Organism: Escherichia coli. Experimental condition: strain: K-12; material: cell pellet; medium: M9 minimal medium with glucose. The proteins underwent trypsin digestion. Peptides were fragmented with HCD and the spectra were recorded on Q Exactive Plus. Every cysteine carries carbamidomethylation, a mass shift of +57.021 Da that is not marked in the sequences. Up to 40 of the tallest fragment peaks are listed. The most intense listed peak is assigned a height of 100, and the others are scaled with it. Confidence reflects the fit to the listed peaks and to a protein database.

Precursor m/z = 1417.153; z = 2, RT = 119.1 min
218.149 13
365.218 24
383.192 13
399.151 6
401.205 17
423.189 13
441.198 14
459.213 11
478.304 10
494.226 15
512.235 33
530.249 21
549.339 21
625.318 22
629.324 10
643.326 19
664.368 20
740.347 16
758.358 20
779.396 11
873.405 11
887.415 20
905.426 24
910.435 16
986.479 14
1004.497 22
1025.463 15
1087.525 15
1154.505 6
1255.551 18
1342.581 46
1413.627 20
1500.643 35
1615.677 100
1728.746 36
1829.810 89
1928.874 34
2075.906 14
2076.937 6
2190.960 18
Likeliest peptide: EDLTALDFVTIDSASTEDMDDALFAK
Assignment confidence: secure
Mods: none; Formula: C122H189N27O48S; Monoisotopic mass: 2832.2899 Da; Order not fixed by the main ion series: E1-T4, A25-K26
Fragment annotation: 218.149 [y2], 365.218 [y3], 401.205 [internal DLTA], 441.198 [b4-H2O], 459.213 [b4], 478.304 [y4], 512.235 [b5-H2O], 530.249 [b5], 549.339 [y5], 625.318 [b6-H2O], 643.326 [b6], 664.368 [y6], 740.347 [b7-H2O], 758.358 [b7], 779.396 [y7], 887.415 [b8-H2O], 905.426 [b8], 910.435 [y8], 986.479 [b9-H2O], 1004.497 [b9], 1025.463 [y9], 1087.525 [b10-H2O], 1154.505 [y10], 1255.551 [y11], 1342.581 [y12], 1413.627 [y13], 1500.643 [y14], 1615.677 [y15], 1728.746 [y16], 1829.810 [y17], 1928.874 [y18], 2190.960 [y20]